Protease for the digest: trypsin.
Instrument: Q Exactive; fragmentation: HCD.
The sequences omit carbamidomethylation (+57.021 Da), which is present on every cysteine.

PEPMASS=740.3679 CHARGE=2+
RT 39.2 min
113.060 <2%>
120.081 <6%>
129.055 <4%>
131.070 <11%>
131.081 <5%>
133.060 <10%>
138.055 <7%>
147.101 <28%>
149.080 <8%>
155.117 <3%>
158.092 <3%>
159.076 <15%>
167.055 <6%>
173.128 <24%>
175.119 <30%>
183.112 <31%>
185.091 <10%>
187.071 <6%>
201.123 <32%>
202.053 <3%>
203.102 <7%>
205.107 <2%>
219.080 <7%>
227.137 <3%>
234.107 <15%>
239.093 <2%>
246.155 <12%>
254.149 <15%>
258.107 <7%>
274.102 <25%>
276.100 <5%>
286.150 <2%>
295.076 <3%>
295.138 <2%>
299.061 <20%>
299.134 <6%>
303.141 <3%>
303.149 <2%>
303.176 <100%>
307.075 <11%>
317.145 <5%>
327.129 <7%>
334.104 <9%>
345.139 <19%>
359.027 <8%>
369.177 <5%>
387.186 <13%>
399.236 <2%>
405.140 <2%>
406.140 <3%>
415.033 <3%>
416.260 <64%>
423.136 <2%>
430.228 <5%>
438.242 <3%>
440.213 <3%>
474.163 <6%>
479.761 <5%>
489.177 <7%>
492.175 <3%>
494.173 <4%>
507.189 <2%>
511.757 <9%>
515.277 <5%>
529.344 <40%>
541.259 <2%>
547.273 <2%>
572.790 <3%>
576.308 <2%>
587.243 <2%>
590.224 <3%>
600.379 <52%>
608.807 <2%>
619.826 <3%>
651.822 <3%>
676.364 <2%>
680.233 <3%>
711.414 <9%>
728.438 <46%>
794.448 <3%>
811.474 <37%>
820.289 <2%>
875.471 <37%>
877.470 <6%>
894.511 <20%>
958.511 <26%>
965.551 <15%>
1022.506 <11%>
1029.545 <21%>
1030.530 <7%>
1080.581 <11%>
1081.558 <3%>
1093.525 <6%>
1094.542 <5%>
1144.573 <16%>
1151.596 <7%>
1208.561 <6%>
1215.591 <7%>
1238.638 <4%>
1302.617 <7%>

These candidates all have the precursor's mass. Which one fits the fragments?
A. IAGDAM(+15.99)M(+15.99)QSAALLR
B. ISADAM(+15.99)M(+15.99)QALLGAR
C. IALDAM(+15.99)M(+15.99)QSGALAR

Best fit: B
Number of matched b and y ions: 1 for A, 15 for B and 2 for C.

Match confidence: 0.99
Identified fragments: 131.081 [internal SA-CO]; 158.092 [y(1)-NH3]; 159.076 [internal SA]; 173.128 [a(2)]; 175.119 [y(1)]; 183.112 [b(2)-H2O]; 187.071 [internal AD]; 201.123 [b(2)]; 219.080 [internal AM(+15.99)]; 246.155 [y(2)]; 254.149 [b(3)-H2O]; 258.107 [internal ADA]; 274.102 [internal SAD]; 276.100 [internal M(+15.99)Q]; 286.150 [y(3)-NH3]; 295.076 [internal M(+15.99)M(+15.99)]; 303.176 [y(3)]; 334.104 [internal DAM(+15.99)]; 345.139 [internal SADA]; 369.177 [b(4)-H2O]; 387.186 [b(4)]; 399.236 [y(4)-NH3]; 405.140 [internal ADAM(+15.99)]; 416.260 [y(4)]; 423.136 [internal M(+15.99)M(+15.99)Q]; 438.242 [y(8)²⁺]; 440.213 [b(5)-H2O]; 479.761 [y(9)-CH4SO²⁺]; 494.173 [internal AM(+15.99)M(+15.99)Q]; 511.757 [y(9)²⁺]; 515.277 [y(10)-CH4SO²⁺]; 529.344 [y(5)]; 541.259 [b(6)-CH4SO]; 547.273 [y(10)²⁺]; 587.243 [b(6)-H2O]; 600.379 [y(6)]; 711.414 [y(7)-NH3]; 728.438 [y(7)]; 811.474 [y(8)-CH4SO]; 875.471 [y(8)]; 958.511 [y(9)-CH4SO]; 1022.506 [y(9)]; 1029.545 [y(10)-CH4SO]; 1144.573 [y(11)-CH4SO]; 1208.561 [y(11)]